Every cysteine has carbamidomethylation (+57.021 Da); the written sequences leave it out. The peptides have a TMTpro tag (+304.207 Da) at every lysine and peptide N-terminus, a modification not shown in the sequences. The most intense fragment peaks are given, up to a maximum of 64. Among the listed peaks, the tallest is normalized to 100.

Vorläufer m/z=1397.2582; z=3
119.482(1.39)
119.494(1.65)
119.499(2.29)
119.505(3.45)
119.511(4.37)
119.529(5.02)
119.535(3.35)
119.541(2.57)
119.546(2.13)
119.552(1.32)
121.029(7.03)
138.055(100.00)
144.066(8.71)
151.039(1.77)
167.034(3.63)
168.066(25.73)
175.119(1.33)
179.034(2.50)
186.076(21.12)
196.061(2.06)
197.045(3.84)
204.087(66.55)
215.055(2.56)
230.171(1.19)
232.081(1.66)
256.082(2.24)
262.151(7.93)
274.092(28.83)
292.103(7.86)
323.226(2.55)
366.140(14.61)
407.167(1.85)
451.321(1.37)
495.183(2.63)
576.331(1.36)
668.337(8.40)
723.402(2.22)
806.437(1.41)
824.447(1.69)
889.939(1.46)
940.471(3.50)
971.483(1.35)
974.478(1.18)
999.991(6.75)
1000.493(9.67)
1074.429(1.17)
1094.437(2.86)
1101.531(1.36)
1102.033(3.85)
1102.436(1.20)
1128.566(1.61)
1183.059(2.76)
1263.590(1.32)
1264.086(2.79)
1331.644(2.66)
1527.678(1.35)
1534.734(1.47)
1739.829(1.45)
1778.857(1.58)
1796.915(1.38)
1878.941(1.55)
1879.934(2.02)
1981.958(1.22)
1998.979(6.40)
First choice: FENQTGFPPPDSR plus an N-glycan near 2394 Da; its composition is open [very likely, 90%]
Ions assigned:
m/z 138.06: oxonium HexNAc fragment
m/z 144.07: oxonium HexNAc fragment
m/z 168.07: oxonium HexNAc-2H2O
m/z 175.12: y1
m/z 186.08: oxonium HexNAc-H2O
m/z 204.09: oxonium HexNAc
m/z 262.15: y2
m/z 366.14: oxonium HexHexNAc
m/z 668.34: y6
m/z 999.99: Y1 2+
m/z 1000.49: Y1 2+ 13C
m/z 1101.53: y10
m/z 1128.57: b7
m/z 1263.59: Y4 2+
m/z 1264.09: Y4 2+ 13C
m/z 1998.98: Y1

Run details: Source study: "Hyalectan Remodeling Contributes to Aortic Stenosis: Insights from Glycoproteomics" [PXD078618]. The sample was obtained from Homo sapiens. Sample conditions: material: aortic valve leaflet; extract: guanidine HCl extract, glycopeptide enriched (HILIC-Z); multiplexed groups: control valve, noncalcified and calcified regions of diseased valve, pooled reference. Peptides were produced with trypsin as the protease. The fragmentation method was HCD, and the measurements were made on Orbitrap Ascend.